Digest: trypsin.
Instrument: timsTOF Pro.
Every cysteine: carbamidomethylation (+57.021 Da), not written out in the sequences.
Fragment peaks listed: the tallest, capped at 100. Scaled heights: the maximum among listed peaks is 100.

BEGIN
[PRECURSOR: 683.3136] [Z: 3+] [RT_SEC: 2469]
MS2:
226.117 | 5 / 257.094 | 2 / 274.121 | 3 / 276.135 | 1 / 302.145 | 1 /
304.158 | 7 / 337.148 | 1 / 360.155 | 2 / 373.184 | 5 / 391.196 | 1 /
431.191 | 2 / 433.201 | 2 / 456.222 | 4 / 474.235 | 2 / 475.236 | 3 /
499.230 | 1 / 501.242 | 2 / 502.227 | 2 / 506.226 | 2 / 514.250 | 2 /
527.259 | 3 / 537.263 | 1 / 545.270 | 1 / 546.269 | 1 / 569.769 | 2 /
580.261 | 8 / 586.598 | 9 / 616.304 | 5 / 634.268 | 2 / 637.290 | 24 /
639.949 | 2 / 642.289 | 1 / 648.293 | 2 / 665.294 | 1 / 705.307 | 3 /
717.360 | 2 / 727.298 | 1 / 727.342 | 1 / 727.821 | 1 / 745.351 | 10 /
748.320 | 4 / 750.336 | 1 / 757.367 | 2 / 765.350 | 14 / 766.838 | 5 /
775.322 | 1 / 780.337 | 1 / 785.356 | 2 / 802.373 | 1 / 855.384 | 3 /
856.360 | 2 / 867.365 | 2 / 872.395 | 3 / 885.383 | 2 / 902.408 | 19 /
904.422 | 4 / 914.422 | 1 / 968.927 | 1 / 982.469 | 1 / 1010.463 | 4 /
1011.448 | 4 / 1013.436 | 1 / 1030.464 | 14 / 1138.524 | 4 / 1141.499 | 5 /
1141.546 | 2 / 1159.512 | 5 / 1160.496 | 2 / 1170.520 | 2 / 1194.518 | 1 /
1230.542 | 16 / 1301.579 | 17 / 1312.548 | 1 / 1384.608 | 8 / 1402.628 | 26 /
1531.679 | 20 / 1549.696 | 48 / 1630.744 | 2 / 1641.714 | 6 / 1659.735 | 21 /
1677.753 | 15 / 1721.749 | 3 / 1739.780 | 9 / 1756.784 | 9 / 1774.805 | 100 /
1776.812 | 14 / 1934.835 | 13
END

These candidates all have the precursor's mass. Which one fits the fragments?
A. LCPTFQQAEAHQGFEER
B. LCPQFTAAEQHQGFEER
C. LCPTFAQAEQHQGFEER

Answer: B, LCPQFTAAEQHQGFEER. How many b and y ions does each candidate match? 12 for A, 17 for B and 14 for C.

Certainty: 99%
Ion assignments: internal PQ 226.117, b2 274.121, internal QF 276.135, y2 304.158, internal PQF 373.184, internal FTAA 391.196, y3 433.201, internal PQFT 474.235, b4 499.230, internal PQFTA 545.270, internal PQFTAA 616.304, y5 637.290, b11^2 642.289, y6-17 748.320, y6 765.350, y13-17^2 766.838, b8-17 872.395, y7-17 885.383, y7 902.408, y8-17 1013.436, y8 1030.464, y9-18 1141.499, y9 1159.512, y10 1230.542, y11 1301.579, y12-18 1384.608, y12 1402.628, y13-18 1531.679, y13 1549.696, y14-18 1659.735, y14 1677.753, y15-18 1756.784, y15 1774.805, y16 1934.835